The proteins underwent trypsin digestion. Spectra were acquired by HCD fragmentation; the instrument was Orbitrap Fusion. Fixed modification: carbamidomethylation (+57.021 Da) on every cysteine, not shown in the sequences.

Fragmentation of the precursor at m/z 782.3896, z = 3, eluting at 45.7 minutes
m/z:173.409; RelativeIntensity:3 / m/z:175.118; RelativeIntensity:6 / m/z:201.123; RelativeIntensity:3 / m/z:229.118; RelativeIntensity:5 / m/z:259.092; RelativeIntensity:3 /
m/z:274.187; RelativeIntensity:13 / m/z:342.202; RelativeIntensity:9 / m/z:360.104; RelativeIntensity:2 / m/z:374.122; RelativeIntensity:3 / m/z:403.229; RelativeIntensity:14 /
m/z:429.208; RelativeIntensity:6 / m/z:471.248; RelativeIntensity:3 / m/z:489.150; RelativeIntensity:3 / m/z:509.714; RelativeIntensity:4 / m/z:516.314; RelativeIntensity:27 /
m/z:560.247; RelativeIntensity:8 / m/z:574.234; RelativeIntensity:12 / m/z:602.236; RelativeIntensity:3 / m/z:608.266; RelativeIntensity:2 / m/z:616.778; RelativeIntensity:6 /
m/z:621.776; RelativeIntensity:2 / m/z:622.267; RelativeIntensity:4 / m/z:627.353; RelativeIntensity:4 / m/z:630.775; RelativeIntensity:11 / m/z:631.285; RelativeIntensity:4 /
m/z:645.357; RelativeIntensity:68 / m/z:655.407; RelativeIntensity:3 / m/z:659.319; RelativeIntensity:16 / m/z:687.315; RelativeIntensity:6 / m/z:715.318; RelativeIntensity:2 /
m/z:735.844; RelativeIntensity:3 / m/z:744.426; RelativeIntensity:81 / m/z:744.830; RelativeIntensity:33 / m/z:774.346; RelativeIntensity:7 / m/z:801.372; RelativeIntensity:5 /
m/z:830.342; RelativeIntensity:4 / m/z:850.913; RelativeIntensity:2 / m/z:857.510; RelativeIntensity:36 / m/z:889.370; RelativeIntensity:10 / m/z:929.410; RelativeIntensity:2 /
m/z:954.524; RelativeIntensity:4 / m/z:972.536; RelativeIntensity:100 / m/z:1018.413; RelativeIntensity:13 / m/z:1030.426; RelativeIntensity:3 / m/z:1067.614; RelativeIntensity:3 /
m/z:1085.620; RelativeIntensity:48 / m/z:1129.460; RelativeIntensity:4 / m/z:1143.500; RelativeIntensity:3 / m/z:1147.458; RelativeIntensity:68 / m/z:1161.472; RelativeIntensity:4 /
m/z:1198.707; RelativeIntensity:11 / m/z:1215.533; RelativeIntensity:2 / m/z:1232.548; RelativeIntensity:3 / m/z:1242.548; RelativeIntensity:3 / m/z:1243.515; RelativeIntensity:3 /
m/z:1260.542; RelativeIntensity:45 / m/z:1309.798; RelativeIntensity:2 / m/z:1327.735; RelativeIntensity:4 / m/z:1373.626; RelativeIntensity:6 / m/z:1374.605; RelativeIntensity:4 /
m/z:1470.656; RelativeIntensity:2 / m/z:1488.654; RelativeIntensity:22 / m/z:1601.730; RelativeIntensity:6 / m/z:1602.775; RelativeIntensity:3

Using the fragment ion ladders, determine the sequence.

Neutral mass 2344.147 Da (precursor m/z 782.3896, 3+).

y ions, from the C-terminus, starting at water plus a proton (19.018):
y1 175.118: +156.100 = R
y2 274.187: +99.069 = V
y3 403.229: +129.042 = E
y4 516.314: +113.085 = L/I
y5 645.357: +129.043 = E
y6 744.426: +99.069 = V
y7 857.510: +113.084 = L/I
y8 972.536: +115.026 = D
y9 1085.620: +113.084 = L/I
y10 1198.707: +113.087 = L/I
y11 1327.735: +129.028 = E
Spacing between the final y ion and MH+: 1017.42 = unidentified residues

b ions read from the N-terminal end; the starting point is a proton (1.007):
b? 429.208: +428.201 = unidentified residues
b? 560.247: +131.039 = M
b? 659.319: +99.072 = V
b? 774.346: +115.027 = D
b? 889.370: +115.024 = D
b? 1018.413: +129.043 = E
b? 1147.458: +129.045 = E
b? 1260.542: +113.084 = L/I
b? 1373.626: +113.084 = L/I
b? 1488.654: +115.028 = D
b? 1601.730: +113.076 = L/I

These singly charged ions give only part of the sequence: <428.201>MVDDEELLDLVELEVR. L = Leu or Ile.

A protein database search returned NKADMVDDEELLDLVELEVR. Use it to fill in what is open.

428.201 Da is NKAD, whose residues add up to 428.202.
Total: 2344.147 Da calculated, 2344.147 Da from the precursor.

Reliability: high
Peak labels: 175.118 -> y1, 274.187 -> y2, 403.229 -> y3, 516.314 -> y4, 645.357 -> y5, 744.426 -> y6, 857.510 -> y7, 972.536 -> y8, 1085.620 -> y9, 1198.707 -> y10, 1327.735 -> y11, 429.208 -> b4, 560.247 -> b5, 659.319 -> b6, 774.346 -> b7, 889.370 -> b8, 1018.413 -> b9, 509.714 -> b9++, 1147.458 -> b10, 574.234 -> b10++, 1260.542 -> b11, 630.775 -> b11++, 1373.626 -> b12, 687.315 -> b12++, 1488.654 -> b13, 744.830 -> b13++, 1601.730 -> b14, 801.372 -> b14++, 850.913 -> b15++, 627.353 -> y5-H2O, 954.524 -> y8-H2O, 1067.614 -> y9-H2O, 1243.515 -> b11-NH3, 621.776 -> b11-H2O++, 622.267 -> b11-NH3++, 1232.548 -> a11, 201.123 -> int LD-CO, 229.118 -> int LD, 259.092 -> int EE, 342.202 -> int LLD, 360.104 -> int DDE, 374.122 -> int DEE, 471.248 -> int ELLD, 489.150 -> int DDEE